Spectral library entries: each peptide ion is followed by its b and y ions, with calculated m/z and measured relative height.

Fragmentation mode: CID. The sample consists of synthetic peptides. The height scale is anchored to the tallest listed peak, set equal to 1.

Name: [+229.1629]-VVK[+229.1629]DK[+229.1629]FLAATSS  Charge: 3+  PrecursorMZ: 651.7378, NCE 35
900.59 ... 1.00 <b4>
450.80 ... 0.98 <b4++>
830.54 ... 0.90 <b9++>
795.02 ... 0.88 <b8++>
759.50 ... 0.66 <b7++>
812.99 ... 0.39 <y11++>
1053.61 ... 0.34 <y8>
702.96 ... 0.32 <b6++>
881.07 ... 0.29 <b10++>
629.43 ... 0.17 <b5++>
329.24 ... 0.12 <b1>
393.29 ... 0.05 <b3++>
428.31 ... 0.05 <b2>
763.45 ... 0.05 <y10++>
924.58 ... 0.02 <b11++>

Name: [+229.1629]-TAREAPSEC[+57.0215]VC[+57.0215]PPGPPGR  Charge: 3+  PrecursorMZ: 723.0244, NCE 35
677.37 ... 1.00 <y7>
616.30 ... 0.65 <b9++>
745.85 ... 0.57 <b11++>
687.40 ... 0.49 <b4>
665.83 ... 0.43 <b10++>
837.40 ... 0.39 <y8>
580.32 ... 0.35 <y6>
871.41 ... 0.33 <b14++>
536.29 ... 0.30 <b8++>
339.19 ... 0.19 <y7++>
705.32 ... 0.17 <y13++>
1096.50 ... 0.15 <y10>
483.27 ... 0.13 <y5>
936.47 ... 0.11 <y9>
426.25 ... 0.09 <y4>
794.38 ... 0.09 <b12++>
996.98 ... 0.09 <b17++>
344.20 ... 0.08 <b4++>
919.94 ... 0.07 <b15++>
1330.66 ... 0.07 <b10>
379.72 ... 0.06 <b5++>
656.79 ... 0.06 <y12++>
758.44 ... 0.06 <b5>
290.66 ... 0.05 <y6++>
471.76 ... 0.05 <b7++>
1490.69 ... 0.05 <b11>
329.19 ... 0.04 <y3>
419.21 ... 0.04 <y8++>
558.36 ... 0.04 <b3>
613.28 ... 0.04 <y11++>
1071.56 ... 0.04 <b8>
1409.63 ... 0.04 <y13>
279.68 ... 0.03 <b3++>
331.22 ... 0.03 <b1>
402.26 ... 0.03 <b2>
548.75 ... 0.03 <y10++>
842.90 ... 0.03 <b13++>
1231.59 ... 0.03 <b9>
1480.67 ... 0.03 <y14>
232.14 ... 0.02 <y2>
428.25 ... 0.02 <b6++>
740.84 ... 0.02 <y14++>
883.41 ... 0.02 <y16++>
918.93 ... 0.02 <y17++>
942.52 ... 0.02 <b7>
1225.55 ... 0.02 <y11>
805.36 ... 0.01 <y15++>
968.47 ... 0.01 <b16++>
1312.58 ... 0.01 <y12>
1609.71 ... 0.01 <y15>

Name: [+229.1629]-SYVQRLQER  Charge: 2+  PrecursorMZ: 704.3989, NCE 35
617.34 ... 1.00 <b8++>
1233.68 ... 0.61 <b8>
579.33 ... 0.19 <b3>
545.30 ... 0.18 <y4>
480.27 ... 0.15 <b2>
546.30 ... 0.12 <y8++>
432.22 ... 0.10 <y3>
552.82 ... 0.10 <b7++>
863.49 ... 0.10 <b5>
317.20 ... 0.08 <b1>
1104.64 ... 0.08 <b7>
707.39 ... 0.04 <b4>
976.58 ... 0.04 <b6>
304.16 ... 0.03 <y2>
415.24 ... 0.03 <y6++>
488.79 ... 0.03 <b6++>
829.46 ... 0.03 <y6>
464.77 ... 0.02 <y7++>
928.53 ... 0.02 <y7>
1091.60 ... 0.02 <y8>

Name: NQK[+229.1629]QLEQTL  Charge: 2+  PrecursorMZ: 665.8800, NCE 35
600.37 ... 1.00 <b3>
549.81 ... 0.51 <b7++>
970.55 ... 0.27 <b6>
841.51 ... 0.19 <b5>
728.43 ... 0.08 <b4>
490.25 ... 0.07 <y4>
731.39 ... 0.07 <y6>
361.21 ... 0.06 <y3>
608.86 ... 0.06 <y8++>
485.78 ... 0.04 <b6++>
544.83 ... 0.04 <y7++>
603.33 ... 0.04 <y5>
1088.65 ... 0.04 <y7>
1098.61 ... 0.04 <b7>
243.11 ... 0.03 <b2>
421.26 ... 0.03 <b5++>
233.15 ... 0.01 <y2>